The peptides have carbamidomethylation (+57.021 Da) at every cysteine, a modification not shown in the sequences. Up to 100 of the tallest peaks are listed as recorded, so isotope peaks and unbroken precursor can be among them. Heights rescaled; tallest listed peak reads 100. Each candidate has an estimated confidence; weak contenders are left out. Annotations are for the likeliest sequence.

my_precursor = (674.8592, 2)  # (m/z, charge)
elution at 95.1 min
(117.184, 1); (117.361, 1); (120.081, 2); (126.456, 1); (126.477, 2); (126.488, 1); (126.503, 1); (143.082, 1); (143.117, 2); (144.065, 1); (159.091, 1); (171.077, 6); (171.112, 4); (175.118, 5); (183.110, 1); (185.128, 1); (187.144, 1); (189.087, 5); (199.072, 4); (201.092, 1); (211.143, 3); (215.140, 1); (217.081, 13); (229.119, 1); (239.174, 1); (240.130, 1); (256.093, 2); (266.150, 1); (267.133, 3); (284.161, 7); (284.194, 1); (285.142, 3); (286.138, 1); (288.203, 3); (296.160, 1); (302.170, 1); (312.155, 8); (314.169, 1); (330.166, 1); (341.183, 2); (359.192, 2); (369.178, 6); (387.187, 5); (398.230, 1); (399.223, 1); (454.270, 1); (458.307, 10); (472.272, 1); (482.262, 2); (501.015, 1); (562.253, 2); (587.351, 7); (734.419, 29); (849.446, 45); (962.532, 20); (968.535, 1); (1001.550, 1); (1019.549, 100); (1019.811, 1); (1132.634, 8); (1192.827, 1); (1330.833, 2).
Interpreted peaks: y9+ (1019.55); y7+ (849.45); y6+ (734.42); y8+ (962.53); b2+ (217.08); y4+ (458.31); b3-H2O+ (312.16); y10+ (1132.63); y5+ (587.35); b4-H2O+ (369.18); a2+ (189.09); y1+ (175.12); b4+ (387.19); int. IG (171.11); b2-H2O+ (199.07); y2+ (288.20); immonium F (120.08); b5-H2O+ (482.26); a4+ (359.19); int. IG-CO (143.12); int. TI-CO (187.14); int. TI (215.14); int. IGL (284.19); int. IGLD (399.22); b3+ (330.17); int. GLD (286.14); a3+ (302.17); int. LD (229.12)
Possible peptides:
* N[Deamidated]TIGLDFEGLIR, 0.98
Error: +0.3 ppm
Share of listed intensity explained: 85%
Cleavages seen: 9 of 11
Stretches of unproven order: N1-T2, G9-L10

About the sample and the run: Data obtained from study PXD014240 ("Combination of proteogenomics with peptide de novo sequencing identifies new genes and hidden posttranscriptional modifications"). Organism(s): Sordaria macrospora. Proteolysis: trypsin.